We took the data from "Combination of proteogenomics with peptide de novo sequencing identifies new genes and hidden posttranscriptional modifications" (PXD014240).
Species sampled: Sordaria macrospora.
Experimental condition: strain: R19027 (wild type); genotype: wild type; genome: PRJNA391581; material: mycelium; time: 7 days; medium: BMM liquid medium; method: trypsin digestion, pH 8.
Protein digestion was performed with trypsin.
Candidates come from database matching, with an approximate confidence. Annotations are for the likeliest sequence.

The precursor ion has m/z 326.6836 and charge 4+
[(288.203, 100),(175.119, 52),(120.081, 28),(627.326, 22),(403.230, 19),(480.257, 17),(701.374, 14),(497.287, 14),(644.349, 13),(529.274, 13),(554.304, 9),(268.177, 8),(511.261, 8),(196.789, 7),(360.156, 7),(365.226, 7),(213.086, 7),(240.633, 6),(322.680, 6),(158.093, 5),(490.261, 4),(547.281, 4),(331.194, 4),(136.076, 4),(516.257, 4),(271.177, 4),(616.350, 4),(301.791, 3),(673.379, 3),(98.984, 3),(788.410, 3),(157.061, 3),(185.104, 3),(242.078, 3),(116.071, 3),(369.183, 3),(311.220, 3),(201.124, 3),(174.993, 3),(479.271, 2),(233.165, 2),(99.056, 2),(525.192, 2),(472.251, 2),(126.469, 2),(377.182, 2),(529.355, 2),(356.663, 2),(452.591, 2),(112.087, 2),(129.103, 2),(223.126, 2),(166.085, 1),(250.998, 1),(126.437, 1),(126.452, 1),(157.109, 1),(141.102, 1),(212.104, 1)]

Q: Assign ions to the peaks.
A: 175.119 y1, 288.203 y2, 403.230 y3, 490.261 y4, 547.281 y5, 497.287 b4, 644.349 b5, 322.680 b5++, 157.109 y1-H2O, 158.093 y1-NH3, 271.177 y2-NH3, 472.251 y4-H2O, 529.274 y5-H2O, 268.177 b2-NH3, 365.226 b3-NH3, 479.271 b4-H2O, 480.257 b4-NH3, 240.633 b4-NH3++, 627.326 b5-NH3, 213.086 int PD, 360.156 int PDF, 516.257 int RPDF, 112.087 R-NH3 immonium, 120.081 F immonium

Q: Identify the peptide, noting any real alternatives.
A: KRPDFIGSDIR [0.99]